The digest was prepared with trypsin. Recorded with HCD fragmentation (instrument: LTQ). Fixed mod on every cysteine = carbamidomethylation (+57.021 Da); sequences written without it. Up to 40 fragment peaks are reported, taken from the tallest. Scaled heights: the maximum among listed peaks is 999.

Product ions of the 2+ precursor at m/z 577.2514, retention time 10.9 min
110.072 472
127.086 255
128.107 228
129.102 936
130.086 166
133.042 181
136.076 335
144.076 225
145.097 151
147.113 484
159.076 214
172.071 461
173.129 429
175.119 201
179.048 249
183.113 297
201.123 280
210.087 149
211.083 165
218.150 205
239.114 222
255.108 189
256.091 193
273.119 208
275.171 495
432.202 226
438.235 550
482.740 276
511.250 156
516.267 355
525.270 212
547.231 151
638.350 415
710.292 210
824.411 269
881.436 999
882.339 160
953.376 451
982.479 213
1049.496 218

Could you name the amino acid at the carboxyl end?
Arginine, R.

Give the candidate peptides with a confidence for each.
VTAGDYDCPR
Est. probability: 0.99

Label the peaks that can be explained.
133.042: imm(C(cam))
136.076: imm(Y)
173.129: a2
175.119: y1
183.113: b2-H2O
201.123: b2
432.202: y3
547.231: y4
710.292: y5
953.376: y8
Looks chimeric with: NGTGGESIYGAK (2+), giving y1 147.113, b2 172.071, y2 218.150, b3 273.119, y3 275.171, y4 438.235, y6 638.350, y8 824.411, y9 881.436, y10 982.479